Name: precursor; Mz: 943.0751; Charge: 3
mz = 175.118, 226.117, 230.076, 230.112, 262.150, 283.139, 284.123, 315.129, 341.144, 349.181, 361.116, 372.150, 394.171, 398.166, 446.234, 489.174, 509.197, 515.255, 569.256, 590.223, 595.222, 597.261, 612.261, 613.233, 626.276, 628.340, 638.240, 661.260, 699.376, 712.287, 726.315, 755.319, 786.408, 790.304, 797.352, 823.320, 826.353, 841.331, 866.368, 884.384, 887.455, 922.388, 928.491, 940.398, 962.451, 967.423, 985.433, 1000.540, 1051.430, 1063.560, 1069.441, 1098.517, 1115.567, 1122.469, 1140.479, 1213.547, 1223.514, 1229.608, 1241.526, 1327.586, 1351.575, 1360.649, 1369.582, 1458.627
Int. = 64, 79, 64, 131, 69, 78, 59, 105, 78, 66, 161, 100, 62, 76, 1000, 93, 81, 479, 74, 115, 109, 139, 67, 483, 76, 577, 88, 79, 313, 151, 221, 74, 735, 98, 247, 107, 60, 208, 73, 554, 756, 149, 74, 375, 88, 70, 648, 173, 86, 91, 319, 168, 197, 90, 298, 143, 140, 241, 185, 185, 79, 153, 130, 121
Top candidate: ADQGPQDEVEATQMNDLTSAIS[+79.9663]PSSR, confident, 99%
Formula: C110H180N33O50PS
Monoisotopic mass: 2826.2015 Da
Share of listed intensity explained: 91%
Neutral mass: 2826.203 Da
Stretches of unproven order: A1-Q3, P5-Q6
Peak annotations:
175.118	y1 +R
262.150	y2 +S
349.181	y3 +S
446.234	y4 +P
613.233	y5 +S[+79.9663]
726.315	y6 +I
797.352	y7 +A
884.384	y8 +S
985.433	y9 +T
1098.517	y10 +L
1213.547	y11 +D
1327.586	y12 +N
1458.627	y13 +M
315.129	b3 +ADQ
372.150	b4 +G
597.261	b6 +PQ
712.287	b7 +D
841.331	b8 +E
940.398	b9 +V
1069.441	b10 +E
1140.479	b11 +A
1241.526	b12 +T
1369.582	b13 +Q
515.255	y5-H3PO4
595.222	y5-H2O
628.340	y6-H3PO4
699.376	y7-H3PO4
786.408	y8-H3PO4
866.368	y8-H2O
887.455	y9-H3PO4
967.423	y9-H2O
1000.540	y10-H3PO4
1115.567	y11-H3PO4
1229.608	y12-H3PO4
1360.649	y13-H3PO4
823.320	b8-H2O
922.388	b9-H2O
1051.430	b10-H2O
1122.469	b11-H2O
1223.514	b12-H2O
1351.575	b13-H2O
226.117	internal PQ
230.076	internal ND
230.112	internal TQ
283.139	internal QGP
341.144	internal PQD
361.116	internal MND
398.166	internal DQGP
489.174	internal QMND
569.256	internal PQDEV

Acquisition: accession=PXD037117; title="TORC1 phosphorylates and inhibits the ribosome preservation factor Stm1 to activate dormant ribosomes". Species in the dataset: Saccharomyces cerevisiae and Homo sapiens. Sample conditions: extract: phosphopeptides (Fe(III)-IMAC enrichment). Which instrument? Orbitrap Fusion Lumos.